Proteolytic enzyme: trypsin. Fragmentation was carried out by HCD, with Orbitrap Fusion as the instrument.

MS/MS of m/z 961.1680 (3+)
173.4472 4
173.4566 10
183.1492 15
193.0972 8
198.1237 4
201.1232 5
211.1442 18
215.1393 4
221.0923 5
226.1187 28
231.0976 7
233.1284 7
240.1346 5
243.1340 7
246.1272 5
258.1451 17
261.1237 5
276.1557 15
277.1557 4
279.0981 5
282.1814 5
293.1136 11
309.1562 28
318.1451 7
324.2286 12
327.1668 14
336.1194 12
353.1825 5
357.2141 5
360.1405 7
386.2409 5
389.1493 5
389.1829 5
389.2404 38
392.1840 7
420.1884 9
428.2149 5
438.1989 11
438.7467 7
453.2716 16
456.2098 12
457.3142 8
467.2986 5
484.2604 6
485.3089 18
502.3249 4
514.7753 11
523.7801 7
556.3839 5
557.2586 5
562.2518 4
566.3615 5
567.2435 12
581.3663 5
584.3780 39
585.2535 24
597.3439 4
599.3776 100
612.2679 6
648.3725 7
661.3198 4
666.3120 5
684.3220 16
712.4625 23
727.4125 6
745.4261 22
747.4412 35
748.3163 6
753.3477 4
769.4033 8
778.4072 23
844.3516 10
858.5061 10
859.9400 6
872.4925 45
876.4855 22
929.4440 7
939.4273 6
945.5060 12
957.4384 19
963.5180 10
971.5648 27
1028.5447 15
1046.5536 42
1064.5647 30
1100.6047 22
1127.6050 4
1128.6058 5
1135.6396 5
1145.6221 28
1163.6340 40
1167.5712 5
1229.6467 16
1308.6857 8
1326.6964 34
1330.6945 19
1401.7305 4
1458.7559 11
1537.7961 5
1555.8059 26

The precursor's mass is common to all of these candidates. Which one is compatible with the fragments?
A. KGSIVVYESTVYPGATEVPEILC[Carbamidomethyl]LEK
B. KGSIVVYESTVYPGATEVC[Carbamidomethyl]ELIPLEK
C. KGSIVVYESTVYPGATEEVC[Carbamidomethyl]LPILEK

C fits best. Matched b and y ion counts: 20 for A, 22 for B and 25 for C.

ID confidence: 0.99
Fragment ions: 183.1492 internal-LP-CO; 201.1232 internal-SI; 211.1442 internal-LP; 215.1393 internal-LE-CO; 226.1187 internal-PGA; 231.0976 internal-TE; 233.1284 internal-YP-CO; 243.1340 internal-LE; 258.1451 y2-H2O; 261.1237 internal-YP; 276.1557 y2; 293.1136 internal-YE; 318.1451 internal-YPG; 324.2286 internal-LPI; 327.1668 internal-PGAT; 357.2141 internal-GSIV; 360.1405 internal-TEE; 386.2409 b4; 389.1493 internal-EVC[Carbamidomethyl]; 389.1829 internal-YPGA; 389.2404 y3; 392.1840 internal-VYE; 438.7467 b8++; 453.2716 internal-PILE; 456.2098 internal-PGATE; 457.3142 a5; 467.2986 b5-H2O; 484.2604 internal-C[Carbamidomethyl]LPI; 485.3089 b5; 502.3249 y4; 523.7801 b10-H2O++; 556.3839 a6; 566.3615 b6-H2O; 581.3663 y5-H2O; 584.3780 b6; 585.2535 internal-PGATEE; 599.3776 y5; 712.4625 y6; 747.4412 b7; 769.4033 y14-H2O++; 778.4072 y14++; 859.9400 y15++; 872.4925 y7; 876.4855 b8; 945.5060 b9-H2O; 963.5180 b9; 971.5648 y8; 1046.5536 b10-H2O; 1064.5647 b10; 1100.6047 y9; 1135.6396 a11; 1145.6221 b11-H2O; 1163.6340 b11; 1229.6467 y10; 1308.6857 b12-H2O; 1326.6964 b12; 1330.6945 y11; 1401.7305 y12; 1458.7559 y13; 1537.7961 y14-H2O; 1555.8059 y14